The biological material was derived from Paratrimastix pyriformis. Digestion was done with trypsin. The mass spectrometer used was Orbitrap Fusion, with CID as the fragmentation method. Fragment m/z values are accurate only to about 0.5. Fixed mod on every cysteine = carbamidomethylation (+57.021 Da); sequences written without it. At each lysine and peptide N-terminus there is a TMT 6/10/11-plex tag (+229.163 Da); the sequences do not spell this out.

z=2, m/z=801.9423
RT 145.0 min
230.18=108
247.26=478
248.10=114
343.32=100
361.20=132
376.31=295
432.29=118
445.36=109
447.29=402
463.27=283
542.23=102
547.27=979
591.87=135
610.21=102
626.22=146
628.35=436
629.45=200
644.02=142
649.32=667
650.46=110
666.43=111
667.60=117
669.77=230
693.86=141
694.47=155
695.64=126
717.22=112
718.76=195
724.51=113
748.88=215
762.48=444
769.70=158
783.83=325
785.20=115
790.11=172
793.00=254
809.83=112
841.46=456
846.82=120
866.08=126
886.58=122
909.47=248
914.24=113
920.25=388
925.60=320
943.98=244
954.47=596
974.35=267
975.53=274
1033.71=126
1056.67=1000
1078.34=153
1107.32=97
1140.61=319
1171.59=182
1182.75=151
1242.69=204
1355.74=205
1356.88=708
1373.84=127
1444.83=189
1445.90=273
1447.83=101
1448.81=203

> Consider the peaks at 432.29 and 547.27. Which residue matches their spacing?
The gap comes to 114.98. The residue that fits is aspartate (D), residue mass 115.03.

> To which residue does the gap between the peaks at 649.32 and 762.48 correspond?
It works out to 113.16, which fits leucine or isoleucine (L/I) (residue mass 113.08).

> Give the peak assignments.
[(376.31, "y1"), (463.27, "y2"), (649.32, "y3"), (762.48, "y4"), (909.47, "y5"), (1056.67, "y6"), (1171.59, "y7"), (1242.69, "y8"), (361.20, "b1"), (432.29, "b2"), (547.27, "b3"), (694.47, "b4"), (841.46, "b5"), (954.47, "b6"), (1140.61, "b7"), (445.36, "y2-18"), (793.00, "parent-18(2+)"), (650.46, "y3 iso1")]

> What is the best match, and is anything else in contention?
MADFFIWSK 99%